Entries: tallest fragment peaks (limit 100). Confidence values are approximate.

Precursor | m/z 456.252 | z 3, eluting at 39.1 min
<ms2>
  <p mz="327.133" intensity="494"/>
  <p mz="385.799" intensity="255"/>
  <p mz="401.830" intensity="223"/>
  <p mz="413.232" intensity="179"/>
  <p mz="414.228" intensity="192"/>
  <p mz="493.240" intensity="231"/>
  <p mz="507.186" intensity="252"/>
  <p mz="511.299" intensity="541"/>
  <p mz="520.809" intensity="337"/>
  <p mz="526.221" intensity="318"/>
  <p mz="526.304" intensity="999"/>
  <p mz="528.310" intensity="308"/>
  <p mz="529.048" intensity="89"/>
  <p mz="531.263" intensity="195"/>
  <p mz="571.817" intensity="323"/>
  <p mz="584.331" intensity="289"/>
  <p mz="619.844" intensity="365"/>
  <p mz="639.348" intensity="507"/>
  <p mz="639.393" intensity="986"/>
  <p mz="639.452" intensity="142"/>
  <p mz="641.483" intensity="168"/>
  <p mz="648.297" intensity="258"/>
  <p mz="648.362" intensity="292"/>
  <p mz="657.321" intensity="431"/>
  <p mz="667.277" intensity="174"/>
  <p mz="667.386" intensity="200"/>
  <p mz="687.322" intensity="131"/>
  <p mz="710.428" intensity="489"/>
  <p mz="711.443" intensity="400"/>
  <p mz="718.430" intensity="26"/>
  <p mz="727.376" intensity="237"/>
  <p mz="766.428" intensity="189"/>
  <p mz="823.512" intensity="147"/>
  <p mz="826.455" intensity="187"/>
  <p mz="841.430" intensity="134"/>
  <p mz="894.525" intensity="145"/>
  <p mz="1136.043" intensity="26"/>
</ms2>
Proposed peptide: AGAAGESLAILTHR, probability 99%
Modifications: none
Chemical formula: C58H99N19O19
Explained intensity: 52%
Cleavages seen: 8 of 13
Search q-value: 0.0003
Protein: RNA helicase (CHLRE_06g291150v5, A0A2K3DQE6)
Neutral mass: 1365.734 Da
Peak assignments:
413.232,y3
511.299,y9-H2O++
526.221,b7-H2O
526.304,y4
584.331,y11++
619.844,y12++
639.348,y13-H2O++
639.393,y5
648.362,y13++
657.321,b8
710.428,y6
823.512,y7
841.430,b10

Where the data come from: The sample comes from Chlamydomonas reinhardtii. Sample details: material: purified mitochondria; extract: immunoprecipitation eluate. Proteins were proteolysed with trypsin. The data come from Q Exactive.